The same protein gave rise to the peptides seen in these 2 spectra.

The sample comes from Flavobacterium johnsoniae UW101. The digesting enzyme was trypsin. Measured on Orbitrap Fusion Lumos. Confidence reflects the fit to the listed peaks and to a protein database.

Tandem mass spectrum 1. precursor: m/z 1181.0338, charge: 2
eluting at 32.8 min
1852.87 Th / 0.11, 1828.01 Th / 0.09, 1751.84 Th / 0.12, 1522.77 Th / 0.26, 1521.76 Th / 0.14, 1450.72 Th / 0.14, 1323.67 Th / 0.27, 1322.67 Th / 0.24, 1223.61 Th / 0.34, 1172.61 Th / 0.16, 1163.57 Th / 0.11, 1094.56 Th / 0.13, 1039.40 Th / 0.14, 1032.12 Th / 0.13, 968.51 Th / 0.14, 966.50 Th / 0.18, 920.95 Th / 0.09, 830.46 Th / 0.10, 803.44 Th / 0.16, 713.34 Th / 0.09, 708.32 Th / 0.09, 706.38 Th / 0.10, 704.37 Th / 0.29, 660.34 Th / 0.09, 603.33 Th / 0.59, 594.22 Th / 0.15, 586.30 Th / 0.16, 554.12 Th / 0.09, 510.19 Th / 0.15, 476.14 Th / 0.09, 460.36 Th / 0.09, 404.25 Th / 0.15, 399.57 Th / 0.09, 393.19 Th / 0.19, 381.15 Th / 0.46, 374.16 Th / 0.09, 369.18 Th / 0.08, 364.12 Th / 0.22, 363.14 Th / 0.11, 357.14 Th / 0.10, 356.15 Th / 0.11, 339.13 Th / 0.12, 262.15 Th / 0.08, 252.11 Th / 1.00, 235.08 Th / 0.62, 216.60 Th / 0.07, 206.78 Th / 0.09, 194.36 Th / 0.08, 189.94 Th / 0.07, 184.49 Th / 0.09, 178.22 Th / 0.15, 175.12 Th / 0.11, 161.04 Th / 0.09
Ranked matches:
#1 NHEETNDAQVEQYVTPIMSR (0.99)
What each peak is: y1 at 175.12; y2 at 262.15; y3 at 393.19; y5 at 603.33; y6 at 704.37; y7 at 803.44; y8 at 966.50; y9 at 1094.56; y10 at 1223.61; y11 at 1322.67; y12 at 1450.72; y13 at 1521.76; b2 at 252.11; b3 at 381.15; b4 at 510.19; b9 at 1039.40; y5-NH3 at 586.30; b2-NH3 at 235.08; b3-H2O at 363.14; b3-NH3 at 364.12; y11 M+1 at 1323.67; y13 M+1 at 1522.77

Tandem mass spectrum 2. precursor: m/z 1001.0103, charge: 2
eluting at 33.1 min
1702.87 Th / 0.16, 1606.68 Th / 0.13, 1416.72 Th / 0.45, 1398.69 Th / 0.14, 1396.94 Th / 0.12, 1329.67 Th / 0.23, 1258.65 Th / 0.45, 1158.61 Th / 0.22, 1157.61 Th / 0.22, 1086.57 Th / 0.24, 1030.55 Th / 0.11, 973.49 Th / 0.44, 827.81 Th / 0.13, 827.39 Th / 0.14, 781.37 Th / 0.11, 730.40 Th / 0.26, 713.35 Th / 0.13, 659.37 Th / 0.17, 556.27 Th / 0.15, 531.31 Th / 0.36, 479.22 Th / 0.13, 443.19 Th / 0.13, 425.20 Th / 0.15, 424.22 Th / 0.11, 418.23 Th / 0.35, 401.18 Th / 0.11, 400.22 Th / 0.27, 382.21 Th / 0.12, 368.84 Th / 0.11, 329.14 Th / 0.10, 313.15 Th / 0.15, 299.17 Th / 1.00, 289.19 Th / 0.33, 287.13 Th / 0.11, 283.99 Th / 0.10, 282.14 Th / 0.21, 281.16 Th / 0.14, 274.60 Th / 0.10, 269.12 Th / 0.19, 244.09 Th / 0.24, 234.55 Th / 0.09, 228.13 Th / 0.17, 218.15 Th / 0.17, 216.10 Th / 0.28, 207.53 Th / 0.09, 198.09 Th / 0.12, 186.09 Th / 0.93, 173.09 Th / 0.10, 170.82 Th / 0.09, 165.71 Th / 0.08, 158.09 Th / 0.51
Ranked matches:
#1 NAINTASATAINEAQLEAAK (0.95)
What each peak is: y2 at 218.15; y3 at 289.19; y4 at 418.23; y5 at 531.31; y6 at 659.37; y7 at 730.40; y9 at 973.49; y10 at 1086.57; y11 at 1157.61; y12 at 1258.65; y14 at 1416.72; y17 at 1702.87; b2 at 186.09; b3 at 299.17; y4-H2O at 400.22; b3-H2O at 281.16; b3-NH3 at 282.14; b9-NH3 at 827.39; a2 at 158.09; TA internal at 173.09; NT-H2O internal at 198.09; NT internal at 216.10; IN internal at 228.13; NE internal at 244.09; NTA-H2O internal at 269.12; NTA internal at 287.13; EAQ internal at 329.14; NEAQ internal at 443.19; y11 M+1 at 1158.61

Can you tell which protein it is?
Secretion protein HlyD family protein (Fjoh_1354, A5FK85).

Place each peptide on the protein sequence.
NHEETNDAQVEQYVTPIMSR (42-61), NAINTASATAINEAQLEAAK (115-134).

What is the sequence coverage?
Residue count: 40 covered of 349 total (11%).